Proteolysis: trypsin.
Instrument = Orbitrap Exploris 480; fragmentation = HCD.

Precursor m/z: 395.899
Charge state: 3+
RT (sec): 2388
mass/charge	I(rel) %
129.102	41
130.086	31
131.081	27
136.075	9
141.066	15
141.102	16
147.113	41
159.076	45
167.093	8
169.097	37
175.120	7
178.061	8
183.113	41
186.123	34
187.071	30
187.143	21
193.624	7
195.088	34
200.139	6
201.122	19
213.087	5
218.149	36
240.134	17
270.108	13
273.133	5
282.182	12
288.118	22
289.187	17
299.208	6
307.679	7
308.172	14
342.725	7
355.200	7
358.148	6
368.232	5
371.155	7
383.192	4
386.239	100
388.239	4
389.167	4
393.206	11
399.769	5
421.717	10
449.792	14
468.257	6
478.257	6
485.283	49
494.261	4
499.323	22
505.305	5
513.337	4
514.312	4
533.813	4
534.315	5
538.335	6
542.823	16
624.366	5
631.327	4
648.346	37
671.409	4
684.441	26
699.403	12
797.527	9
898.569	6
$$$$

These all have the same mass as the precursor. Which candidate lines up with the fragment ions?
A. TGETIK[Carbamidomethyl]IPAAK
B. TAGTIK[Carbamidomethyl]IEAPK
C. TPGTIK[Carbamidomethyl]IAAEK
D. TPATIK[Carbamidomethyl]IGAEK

The answer is A. b and y ion matches: 16 for A, 2 for B, 2 for C and 2 for D.

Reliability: 90%
Matched peaks: 386.24: y(4) | 159.08: b(2) | 129.10: y(1)-H2O | 147.11: y(1) | 169.10: internal PA | 218.15: y(2) | 130.09: y(1)-NH3 | 187.07: internal GE | 131.08: a(2) | 684.44: y(6) | 288.12: b(3) | 499.32: y(5) | 201.12: y(2)-NH3 | 240.13: internal PAA | 289.19: y(3) | 542.82: y(10)++ | 141.10: internal PA-CO | 141.07: b(2)-H2O | 449.79: y(8)++ | 270.11: b(3)-H2O | 282.18: internal IPA | 797.53: y(7) | 342.73: y(6)++ | 193.62: y(4)++ | 371.16: b(4)-H2O | 200.14: y(2)-H2O | 898.57: y(8) | 299.21: internal IK[Carbamidomethyl] | 505.31: y(9)-H2O++ | 534.32: y(10)-NH3++ | 368.23: y(4)-H2O | 514.31: y(9)++ | 389.17: b(4) | 513.34: internal TIK[Carbamidomethyl]I | 533.81: y(10)-H2O++